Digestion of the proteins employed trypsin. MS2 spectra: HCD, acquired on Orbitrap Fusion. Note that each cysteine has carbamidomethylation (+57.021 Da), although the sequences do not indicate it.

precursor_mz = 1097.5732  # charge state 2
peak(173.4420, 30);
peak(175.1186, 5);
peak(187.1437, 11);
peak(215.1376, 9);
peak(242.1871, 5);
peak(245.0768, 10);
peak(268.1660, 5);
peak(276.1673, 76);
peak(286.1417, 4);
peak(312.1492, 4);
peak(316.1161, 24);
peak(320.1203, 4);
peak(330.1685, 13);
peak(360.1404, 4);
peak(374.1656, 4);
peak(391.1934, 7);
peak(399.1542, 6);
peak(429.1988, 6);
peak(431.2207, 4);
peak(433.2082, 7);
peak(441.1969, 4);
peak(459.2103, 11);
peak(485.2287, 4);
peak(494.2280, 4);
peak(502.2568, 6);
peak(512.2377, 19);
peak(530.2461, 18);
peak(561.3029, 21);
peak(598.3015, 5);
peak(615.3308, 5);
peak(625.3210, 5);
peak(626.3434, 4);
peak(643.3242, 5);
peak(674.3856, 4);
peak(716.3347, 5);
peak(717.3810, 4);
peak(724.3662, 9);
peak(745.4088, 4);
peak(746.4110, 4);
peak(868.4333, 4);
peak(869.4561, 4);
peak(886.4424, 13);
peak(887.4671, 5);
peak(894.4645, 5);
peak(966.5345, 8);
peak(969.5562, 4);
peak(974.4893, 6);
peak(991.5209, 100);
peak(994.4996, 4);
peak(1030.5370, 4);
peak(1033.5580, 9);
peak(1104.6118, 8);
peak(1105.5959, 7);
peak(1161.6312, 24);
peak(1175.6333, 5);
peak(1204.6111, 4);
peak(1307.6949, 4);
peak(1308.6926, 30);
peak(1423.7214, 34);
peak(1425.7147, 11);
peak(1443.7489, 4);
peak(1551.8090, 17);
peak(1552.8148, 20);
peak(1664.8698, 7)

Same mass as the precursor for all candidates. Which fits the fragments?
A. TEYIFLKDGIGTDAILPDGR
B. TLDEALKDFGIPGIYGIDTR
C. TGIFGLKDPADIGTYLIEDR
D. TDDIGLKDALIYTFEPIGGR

Best fit: B
Series b and y, matched ions: 1 for A, 19 for B, 1 for C and 1 for D.

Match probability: 0.99
Ion assignments: 991.5209 y9; 276.1673 y2; 1423.7214 y13; 1308.6926 y12; 1161.6312 y11; 316.1161 int. DEA; 561.3029 y5; 1552.8148 y14 13C; 512.2377 b5-H2O; 530.2461 b5; 1551.8090 y14; 330.1685 b3; 886.4424 b8; 187.1437 a2; 459.2103 b4; 245.0768 int. DE; 724.3662 y6; 215.1376 b2; 1104.6118 y10; 391.1934 y3; 433.2082 int. DFGI; 1664.8698 y15; 974.4893 y9-NH3; 429.1988 int. LDEA; 625.3210 b6-H2O; 643.3242 b6; 242.1871 int. LK; 175.1186 y1; 615.3308 a6; 268.1660 int. GIP; 894.4645 y8; 286.1417 int. GID; 868.4333 b8-H2O; 441.1969 b4-H2O; 312.1492 b3-H2O; 374.1656 y3-NH3